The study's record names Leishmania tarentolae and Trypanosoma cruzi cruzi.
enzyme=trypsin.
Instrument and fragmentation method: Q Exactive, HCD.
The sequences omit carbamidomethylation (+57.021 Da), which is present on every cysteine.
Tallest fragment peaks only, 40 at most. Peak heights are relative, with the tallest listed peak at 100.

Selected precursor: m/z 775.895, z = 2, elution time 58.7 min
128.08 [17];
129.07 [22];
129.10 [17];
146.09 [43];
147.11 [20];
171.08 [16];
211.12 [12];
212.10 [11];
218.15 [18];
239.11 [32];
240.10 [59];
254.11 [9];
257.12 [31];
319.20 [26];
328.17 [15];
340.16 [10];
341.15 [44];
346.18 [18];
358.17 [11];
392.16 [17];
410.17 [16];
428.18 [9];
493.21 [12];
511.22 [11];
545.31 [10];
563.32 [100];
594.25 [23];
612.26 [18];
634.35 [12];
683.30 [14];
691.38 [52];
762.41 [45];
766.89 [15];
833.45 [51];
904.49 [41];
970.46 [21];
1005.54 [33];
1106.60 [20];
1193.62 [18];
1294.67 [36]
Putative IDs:
#1 QQTSTTAAAGAPFTAK | confident
Modified residues: none | Calculated monoisotopic mass: 1549.7736 Da | Bond coverage: 12 of 15 | Observed mass: 1549.775 Da | Residues whose order the peaks leave open: S4-T5, P12-F13
Annotated peaks: y1 147.11 | y2 218.15 | y3 319.20 | y5 563.32 | y6 634.35 | y7 691.38 | y8 762.41 | y9 833.45 | y10 904.49 | y11 1005.54 | y13 1193.62 | y14 1294.67 | b2 257.12 | b3 358.17 | y1-H2O 129.10 | y5-H2O 545.31 | b2-H2O 239.11 | b2-NH3 240.10 | b3-H2O 340.16 | b3-NH3 341.15 | b4-NH3 428.18 | b11-H2O 970.46 | parent-H2O^2 766.89 | internal AG 129.07 | internal PFT-H2O 328.17 | internal PFT 346.18